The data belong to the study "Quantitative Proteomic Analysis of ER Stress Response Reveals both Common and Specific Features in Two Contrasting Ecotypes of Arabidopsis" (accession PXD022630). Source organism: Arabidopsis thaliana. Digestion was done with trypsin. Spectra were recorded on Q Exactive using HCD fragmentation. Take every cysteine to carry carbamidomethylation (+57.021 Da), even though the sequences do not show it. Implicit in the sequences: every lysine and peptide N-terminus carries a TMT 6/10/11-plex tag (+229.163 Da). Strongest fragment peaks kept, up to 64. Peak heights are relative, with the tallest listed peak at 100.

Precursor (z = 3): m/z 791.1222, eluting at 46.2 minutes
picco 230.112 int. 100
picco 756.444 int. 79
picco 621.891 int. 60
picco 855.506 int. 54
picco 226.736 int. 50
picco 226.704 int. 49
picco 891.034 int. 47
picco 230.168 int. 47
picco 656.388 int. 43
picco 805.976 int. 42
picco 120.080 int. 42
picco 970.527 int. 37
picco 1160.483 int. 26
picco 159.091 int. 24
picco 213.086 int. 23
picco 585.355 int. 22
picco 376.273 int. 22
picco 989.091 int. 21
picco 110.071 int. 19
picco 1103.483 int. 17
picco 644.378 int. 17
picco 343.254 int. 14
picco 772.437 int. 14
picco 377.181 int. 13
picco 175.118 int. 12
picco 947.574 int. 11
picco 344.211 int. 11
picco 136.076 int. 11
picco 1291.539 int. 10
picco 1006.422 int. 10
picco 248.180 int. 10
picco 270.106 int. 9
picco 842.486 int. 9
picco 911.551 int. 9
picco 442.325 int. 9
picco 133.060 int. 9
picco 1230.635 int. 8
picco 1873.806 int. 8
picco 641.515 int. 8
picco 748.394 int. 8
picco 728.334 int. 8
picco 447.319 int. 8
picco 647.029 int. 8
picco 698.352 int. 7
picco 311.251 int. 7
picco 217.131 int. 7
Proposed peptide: LVSDAGIKPGDVVALTFPN
Match confidence: confident
Alternative assignments: none close
Modifications: only the fixed ones | Calculated mass: 2370.3564 Da | Mass error: -4.9 ppm | Share of listed intensity explained: 58% | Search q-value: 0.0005 | Precursor neutral mass: 2370.345 Da | Termini: one end was not made by the enzyme
Marked peaks:
mz,ion
120.08,Imm-F
133.06,y1
213.09,y2-NH3
230.11,y2
230.17,tag ion
270.11,internal PGD
343.25,b1
377.18,y3
442.33,b2
621.89,b8^2
644.38,b4
756.44,b11^2
772.44,b6
805.98,b12^2
842.49,y8-H2O
855.51,b13^2
891.03,b14^2
947.57,b15^2
989.09,b16-H2O^2